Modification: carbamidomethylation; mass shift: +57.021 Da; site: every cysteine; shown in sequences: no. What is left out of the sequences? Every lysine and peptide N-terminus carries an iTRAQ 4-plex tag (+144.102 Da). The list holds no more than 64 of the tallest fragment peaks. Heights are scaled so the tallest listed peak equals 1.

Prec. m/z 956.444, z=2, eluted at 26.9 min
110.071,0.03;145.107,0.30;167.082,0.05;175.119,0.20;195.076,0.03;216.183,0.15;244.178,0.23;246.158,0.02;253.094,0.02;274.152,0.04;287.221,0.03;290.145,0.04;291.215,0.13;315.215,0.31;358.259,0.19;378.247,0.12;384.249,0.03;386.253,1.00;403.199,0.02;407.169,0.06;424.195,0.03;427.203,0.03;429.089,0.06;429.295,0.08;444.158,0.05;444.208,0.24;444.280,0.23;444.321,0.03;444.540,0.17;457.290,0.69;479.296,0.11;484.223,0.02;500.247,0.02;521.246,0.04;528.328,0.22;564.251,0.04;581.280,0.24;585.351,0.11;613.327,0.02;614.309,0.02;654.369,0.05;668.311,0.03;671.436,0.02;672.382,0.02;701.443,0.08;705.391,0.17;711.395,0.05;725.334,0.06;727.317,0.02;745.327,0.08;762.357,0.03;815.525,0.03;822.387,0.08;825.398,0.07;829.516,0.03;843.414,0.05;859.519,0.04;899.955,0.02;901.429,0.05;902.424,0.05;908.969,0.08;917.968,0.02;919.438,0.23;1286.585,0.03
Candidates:
#1 VAAAAGSGPS(+79.97)PPGSPGHDR: 0.95
Modifications: phosphorylation on S10; Elemental formula: C74[13C]3H123N25[15N]O29P; Calculated mass: 1910.8758 Da; Protein match: Phosphatidylinositol 4-kinase type 2-alpha (PI4K2A, Q9BTU6); Location: 38-56; Protein's organism: Homo sapiens; Neutral mass: 1910.873 Da
Peaks accounted for:
110.07  imm H
145.11  whole tag
175.12  y1
216.18  a1
244.18  b1
253.09  HD internal
287.22  a2
290.15  y2
315.22  b2
358.26  a3
386.25  b3
407.17  PGHD internal
427.20  y3
429.30  a4
457.29  b4
484.22  y4
528.33  b5
564.25  y5-NH3
581.28  y5
585.35  b6
654.37  b7-H2O
668.31  y6
672.38  b7
711.40  b8-H2O
725.33  y7
822.39  y8
901.43  y9-H2O
902.42  y9-H2O isotope
919.44  y9
1286.59  y14-H3PO4

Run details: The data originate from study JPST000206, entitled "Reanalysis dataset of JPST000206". The analysed material came from Homo sapiens. Experimental condition: strain: HCT116; material: cells; extract: IMAC phosphopeptide enrichment; itraq mix: metastatic clone (116, 117) and non-metastatic parent clone (114, 115). Cleaved with trypsin. The instrument was LTQ Orbitrap Velos.